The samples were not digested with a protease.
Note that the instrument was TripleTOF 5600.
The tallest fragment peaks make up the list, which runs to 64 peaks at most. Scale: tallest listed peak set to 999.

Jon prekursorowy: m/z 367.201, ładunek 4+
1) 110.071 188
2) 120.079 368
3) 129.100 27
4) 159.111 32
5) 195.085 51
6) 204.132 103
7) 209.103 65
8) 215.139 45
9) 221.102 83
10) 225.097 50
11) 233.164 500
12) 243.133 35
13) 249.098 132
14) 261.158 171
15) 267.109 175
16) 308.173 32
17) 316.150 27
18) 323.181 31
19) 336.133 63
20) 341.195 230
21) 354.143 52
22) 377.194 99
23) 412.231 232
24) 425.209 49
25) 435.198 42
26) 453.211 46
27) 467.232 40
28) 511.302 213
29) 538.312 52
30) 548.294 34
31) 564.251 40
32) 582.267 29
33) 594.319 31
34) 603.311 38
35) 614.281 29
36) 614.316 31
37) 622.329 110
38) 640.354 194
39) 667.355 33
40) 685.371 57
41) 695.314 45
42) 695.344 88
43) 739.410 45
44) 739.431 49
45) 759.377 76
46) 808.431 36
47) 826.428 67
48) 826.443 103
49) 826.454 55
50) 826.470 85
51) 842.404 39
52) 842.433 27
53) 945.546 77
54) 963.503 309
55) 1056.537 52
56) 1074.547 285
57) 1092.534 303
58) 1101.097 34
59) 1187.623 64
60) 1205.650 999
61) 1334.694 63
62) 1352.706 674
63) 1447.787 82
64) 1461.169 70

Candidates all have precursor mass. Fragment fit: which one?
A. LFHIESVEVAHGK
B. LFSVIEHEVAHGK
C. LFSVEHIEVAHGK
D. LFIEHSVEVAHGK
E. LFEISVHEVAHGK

It is D, LFIEHSVEVAHGK. b and y ion matches: 11 for A, 10 for B, 10 for C, 13 for D and 11 for E.

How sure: 99%
Peak identities: immonium H = 110.071 | immonium F = 120.079 | y1-H2O = 129.100 | int HG = 195.085 | y2 = 204.132 | int AH = 209.103 | int IE-CO = 215.139 | int HS = 225.097 | a2 = 233.164 | int IE = 243.133 | int EH-H2O = 249.098 | b2 = 261.158 | int EH = 267.109 | int VAH = 308.173 | int SVE = 316.150 | y3-H2O = 323.181 | int EHS-H2O = 336.133 | y3 = 341.195 | int EHS = 354.143 | y4 = 412.231 | int EHSV = 453.211 | int IEHS = 467.232 | y5 = 511.302 | y11-H2O(2+) = 594.319 | y11(2+) = 603.311 | b5-H2O = 622.329 | b5 = 640.354 | y7 = 739.410 | b7-H2O = 808.431 | b7 = 826.443 | y9 = 963.503 | y10-H2O = 1074.547 | y10 = 1092.534 | y11-H2O = 1187.623 | y11 = 1205.650 | y12-H2O = 1334.694 | y12 = 1352.706